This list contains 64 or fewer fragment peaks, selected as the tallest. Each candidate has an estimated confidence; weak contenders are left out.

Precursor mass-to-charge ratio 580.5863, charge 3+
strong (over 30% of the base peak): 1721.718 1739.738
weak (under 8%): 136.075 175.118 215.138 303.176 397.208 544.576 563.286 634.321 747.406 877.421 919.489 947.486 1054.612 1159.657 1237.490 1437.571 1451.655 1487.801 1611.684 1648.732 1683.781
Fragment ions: 175.12 = y1 +R, 303.18 = y2 +Q, 1451.66 = y13, 1611.68 = y14 +C(+57.02), 1237.49 = b11, 1437.57 = b13 +AE, 1739.74 = parent
Putative IDs:
* QC(+57.02)ANLQNAIADAEQR plus a calcium ion in place of two protons (+37.947 Da), site not determined, probability 40%
Neutral mass: 1738.737 Da

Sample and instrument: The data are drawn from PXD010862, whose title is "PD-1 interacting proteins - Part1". Sample species: Mus musculus. Sample details: material: CD4+ effector T cells; extract: Strep-Tactin affinity purification of PD-1 complexes. Protease: trypsin. Mass spectrometer: Orbitrap Fusion Lumos. Fragment m/z values are singly charged equivalents where a charge could be assigned, and as recorded otherwise.